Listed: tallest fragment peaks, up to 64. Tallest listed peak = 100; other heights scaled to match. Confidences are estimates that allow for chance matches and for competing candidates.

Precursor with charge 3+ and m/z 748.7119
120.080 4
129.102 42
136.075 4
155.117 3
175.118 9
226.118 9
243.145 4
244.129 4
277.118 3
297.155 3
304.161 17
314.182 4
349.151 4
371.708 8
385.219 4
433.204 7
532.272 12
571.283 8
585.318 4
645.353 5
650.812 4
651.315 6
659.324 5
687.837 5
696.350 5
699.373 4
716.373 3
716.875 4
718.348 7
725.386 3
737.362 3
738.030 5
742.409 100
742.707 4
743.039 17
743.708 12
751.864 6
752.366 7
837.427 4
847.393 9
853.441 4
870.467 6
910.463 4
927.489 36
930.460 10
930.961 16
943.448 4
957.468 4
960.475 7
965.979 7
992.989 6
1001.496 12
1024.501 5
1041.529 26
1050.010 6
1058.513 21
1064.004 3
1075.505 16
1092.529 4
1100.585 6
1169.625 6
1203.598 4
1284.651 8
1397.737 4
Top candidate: KNAAGEFELDKNGQPIVEER, very high
Precursor error: -1.9 ppm
Intensity explained: 83%
Neutral mass: 2243.114 Da
Fragment annotation:
175.12	y1
304.16	y2
433.20	y3
532.27	y4
645.35	y5
742.41	y6
371.71	y6^2
870.47	y7
927.49	y8
1041.53	y9
1169.63	y10
585.32	y10^2
1284.65	y11
1397.74	y12
699.37	y12^2
837.43	y14^2
930.46	y16^2
965.98	y17^2
1001.50	y18^2
1058.51	y19^2
243.15	b2
314.18	b3
385.22	b4
571.28	b6
718.35	b7
847.39	b8
960.48	b9
1075.51	b10
1203.60	b11
659.32	b12^2
687.84	b13^2
751.86	b14^2
725.39	y6-17
853.44	y7-17
910.46	y8-17
1024.50	y9-17
957.47	y17-17^2
992.99	y18-17^2
1050.01	y19-17^2
226.12	b2-17
297.16	b3-17
943.45	b9-17
650.81	b12-17^2
742.71	precursor-18^3
743.04	precursor-17^3
244.13	internal-DK
277.12	internal-EF
120.08	imm. F
651.32	b12-17^2 iso1
752.37	b14^2 iso1
930.96	y16^2 iso1

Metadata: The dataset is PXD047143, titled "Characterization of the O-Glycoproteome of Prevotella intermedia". Organism(s): Prevotella intermedia ATCC 25611 = DSM 20706. Sample details: strain: ATCC 25611. Digest: trypsin. Spectra were acquired on Orbitrap Fusion Lumos.